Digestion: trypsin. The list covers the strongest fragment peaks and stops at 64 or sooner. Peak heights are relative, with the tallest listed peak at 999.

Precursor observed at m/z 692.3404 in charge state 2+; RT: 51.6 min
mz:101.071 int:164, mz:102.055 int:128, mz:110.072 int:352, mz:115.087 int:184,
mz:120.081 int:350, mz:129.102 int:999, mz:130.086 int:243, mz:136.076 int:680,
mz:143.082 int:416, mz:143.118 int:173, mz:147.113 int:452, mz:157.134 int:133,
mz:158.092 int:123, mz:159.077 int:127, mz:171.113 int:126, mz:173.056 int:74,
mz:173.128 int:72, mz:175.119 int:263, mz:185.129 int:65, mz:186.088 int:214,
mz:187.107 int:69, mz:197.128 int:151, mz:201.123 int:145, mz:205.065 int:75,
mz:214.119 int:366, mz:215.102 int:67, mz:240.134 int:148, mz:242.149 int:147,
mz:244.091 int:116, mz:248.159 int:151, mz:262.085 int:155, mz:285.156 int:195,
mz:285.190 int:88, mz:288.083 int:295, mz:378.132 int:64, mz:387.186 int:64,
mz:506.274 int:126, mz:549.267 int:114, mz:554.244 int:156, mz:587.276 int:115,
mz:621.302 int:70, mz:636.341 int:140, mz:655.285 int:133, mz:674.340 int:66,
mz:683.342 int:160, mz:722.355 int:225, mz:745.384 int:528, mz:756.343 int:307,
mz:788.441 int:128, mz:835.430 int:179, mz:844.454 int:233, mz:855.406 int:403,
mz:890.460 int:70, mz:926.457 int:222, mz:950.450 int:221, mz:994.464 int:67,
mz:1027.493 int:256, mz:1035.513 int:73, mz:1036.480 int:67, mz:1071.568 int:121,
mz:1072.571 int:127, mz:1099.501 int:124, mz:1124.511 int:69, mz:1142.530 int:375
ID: AAVDTAVTTYEDK
Confidence: good, 90%
Modified residues: none
Elemental formula: C59H94N14O24
Theoretical neutral mass: 1382.6565 Da
Precursor error: +7.0 ppm
Bond coverage: 9 of 12
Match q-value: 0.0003
Measured neutral mass: 1382.666 Da
Order not fixed by the main ion series: Y10-D12
Fragment ions:
mz,ion
102.055,E immonium
115.087,a2
129.102,y1-H2O
130.086,y1-NH3
136.076,Y immonium
143.082,b2
147.113,y1
242.149,b3
387.186,internal AVDT
554.244,y4
621.302,y11^2
655.285,y5
683.342,precursor-H2O^2
756.343,y6
855.406,y7
926.457,y8
1027.493,y9
1124.511,y10-H2O
1142.530,y10